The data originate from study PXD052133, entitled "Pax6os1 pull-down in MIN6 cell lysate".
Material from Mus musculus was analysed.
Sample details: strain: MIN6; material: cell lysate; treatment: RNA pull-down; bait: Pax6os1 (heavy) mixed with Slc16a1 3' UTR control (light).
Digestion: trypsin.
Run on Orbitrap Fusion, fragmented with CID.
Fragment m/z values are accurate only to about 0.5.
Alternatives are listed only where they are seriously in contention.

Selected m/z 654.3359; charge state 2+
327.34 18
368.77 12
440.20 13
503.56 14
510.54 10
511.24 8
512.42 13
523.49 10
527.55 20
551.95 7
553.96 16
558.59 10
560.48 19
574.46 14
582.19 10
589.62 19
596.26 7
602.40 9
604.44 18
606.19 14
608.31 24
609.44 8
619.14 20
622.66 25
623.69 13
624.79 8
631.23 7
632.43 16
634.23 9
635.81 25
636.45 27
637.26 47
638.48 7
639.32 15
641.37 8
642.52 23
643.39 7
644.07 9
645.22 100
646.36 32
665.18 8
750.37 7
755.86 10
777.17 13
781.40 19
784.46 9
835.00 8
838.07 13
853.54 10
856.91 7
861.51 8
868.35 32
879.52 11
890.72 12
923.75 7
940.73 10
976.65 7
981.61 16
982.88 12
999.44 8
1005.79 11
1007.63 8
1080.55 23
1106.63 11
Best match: NIVLSGGSTM[Oxidation]FR[Label:13C(6)15N(4)]
Reliability: high
Alternatives: none
Share of listed intensity explained: 27%
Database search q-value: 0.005
Protein's organism: Mus musculus
Precursor neutral mass: 1306.657 Da
Order not fixed by the main ion series: N1-I2, S8-M10, F11-R12
Marked peaks: y7 = 781.40, y8 = 868.35, y9 = 981.61, y10 = 1080.55, b3 = 327.34, b4 = 440.20, b5 = 527.55, b7 = 641.37, b10 = 976.65, b11-NH3 = 1106.63, parent-H2O^2 = 645.22